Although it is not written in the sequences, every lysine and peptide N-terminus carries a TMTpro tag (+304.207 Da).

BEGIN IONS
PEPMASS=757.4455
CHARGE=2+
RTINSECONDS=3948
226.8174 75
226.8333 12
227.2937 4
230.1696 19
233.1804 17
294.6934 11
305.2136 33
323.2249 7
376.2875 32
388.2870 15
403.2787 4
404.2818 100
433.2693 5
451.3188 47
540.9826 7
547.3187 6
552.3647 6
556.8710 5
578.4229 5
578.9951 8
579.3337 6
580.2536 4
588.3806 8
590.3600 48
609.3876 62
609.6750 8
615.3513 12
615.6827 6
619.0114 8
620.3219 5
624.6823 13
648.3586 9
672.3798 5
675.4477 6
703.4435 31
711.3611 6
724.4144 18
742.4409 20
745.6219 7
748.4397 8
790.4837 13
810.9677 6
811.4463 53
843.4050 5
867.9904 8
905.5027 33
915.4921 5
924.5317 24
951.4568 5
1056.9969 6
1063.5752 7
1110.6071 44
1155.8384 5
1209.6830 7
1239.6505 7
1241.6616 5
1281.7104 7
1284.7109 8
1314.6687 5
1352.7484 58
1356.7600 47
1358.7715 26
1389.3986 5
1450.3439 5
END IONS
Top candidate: VWISDGTK
Confidence in the match: 99%
Mods: only the fixed ones; Calculated mass: 1512.8797 Da; Cleavages seen: 7 of 7; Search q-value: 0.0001; Precursor neutral mass: 1512.876 Da; Order not shown by the fragments: none
Marked peaks: 404.28 is b1; 609.39 is y3; 811.45 is y5; 590.36 is b2; 451.32 is y1; 1110.61 is y7; 305.21 is whole tag; 905.50 is b5; 376.29 is a1; 703.44 is b3; 924.53 is y6; 724.41 is y4; 790.48 is b4; 748.44 is precursor-H2O++; 1063.58 is b7; 552.36 is y2; 675.45 is a3

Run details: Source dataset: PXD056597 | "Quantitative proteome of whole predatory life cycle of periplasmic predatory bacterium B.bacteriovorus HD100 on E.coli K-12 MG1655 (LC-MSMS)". The sample derives from Bdellovibrio bacteriovorus HD100. Sample details: strain: HD100 and K-12 MG1655; material: cell pellet; genotype: wild type; medium: Ca/HEPES buffer. Proteins were subjected to digestion with trypsin. Instrument for these spectra: Orbitrap Fusion Lumos.